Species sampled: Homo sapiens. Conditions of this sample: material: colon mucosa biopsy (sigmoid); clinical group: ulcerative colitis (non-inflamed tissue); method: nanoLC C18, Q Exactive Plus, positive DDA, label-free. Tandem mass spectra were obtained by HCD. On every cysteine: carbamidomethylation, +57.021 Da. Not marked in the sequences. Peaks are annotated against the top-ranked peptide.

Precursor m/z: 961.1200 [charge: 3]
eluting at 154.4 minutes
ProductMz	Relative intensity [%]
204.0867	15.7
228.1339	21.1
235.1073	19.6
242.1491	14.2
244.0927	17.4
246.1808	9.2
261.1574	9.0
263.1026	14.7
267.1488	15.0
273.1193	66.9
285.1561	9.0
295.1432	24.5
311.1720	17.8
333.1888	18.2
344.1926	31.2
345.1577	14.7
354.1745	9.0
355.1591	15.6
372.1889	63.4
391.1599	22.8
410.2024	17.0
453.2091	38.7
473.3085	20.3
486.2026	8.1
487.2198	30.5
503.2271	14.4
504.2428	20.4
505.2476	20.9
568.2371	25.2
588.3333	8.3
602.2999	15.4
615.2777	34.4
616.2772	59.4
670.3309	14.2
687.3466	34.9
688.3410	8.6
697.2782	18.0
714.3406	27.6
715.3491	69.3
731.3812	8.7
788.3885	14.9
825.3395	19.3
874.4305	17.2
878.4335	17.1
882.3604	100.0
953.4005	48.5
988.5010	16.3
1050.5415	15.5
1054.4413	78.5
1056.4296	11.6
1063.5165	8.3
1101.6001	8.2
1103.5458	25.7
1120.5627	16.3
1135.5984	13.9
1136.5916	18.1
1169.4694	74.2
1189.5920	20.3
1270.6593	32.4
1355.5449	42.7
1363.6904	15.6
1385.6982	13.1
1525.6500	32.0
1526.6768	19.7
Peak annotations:
| m/z | ion |
|---|---|
| 228.1339 | int(NL) |
| 273.1193 | b3 |
| 285.1561 | int(ANV) |
| 311.1720 | int(PVN) |
| 344.1926 | a4 |
| 345.1577 | int(NVM) |
| 354.1745 | b4-H2O |
| 355.1591 | b4-NH3 |
| 372.1889 | b4 |
| 453.2091 | y3 |
| 486.2026 | b5-NH3 |
| 503.2271 | b5 |
| 568.2371 | y4 |
| 602.2999 | b6 |
| 697.2782 | y5 |
| 825.3395 | y6 |
| 882.3604 | y7 |
| 953.4005 | y8 |
| 1054.4413 | y9 |
| 1169.4694 | y10 |
| 1355.5449 | y11 |
| 1525.6500 | y13 |
Top hit: SANVMVDSKPVNLGLWDTAGQEDYDR as its M+1 isotope, 0.65 or SANVMVDSKPVN[Deamidated]LGLWDTAGQEDYDR, 0.25
The extra dalton could be deamidation or an isotope peak.
Source protein: Ras-related C3 botulinum toxin substrate 2 (RAC2, P15153)
Measured neutral mass: 2880.338 Da (M+1 peak)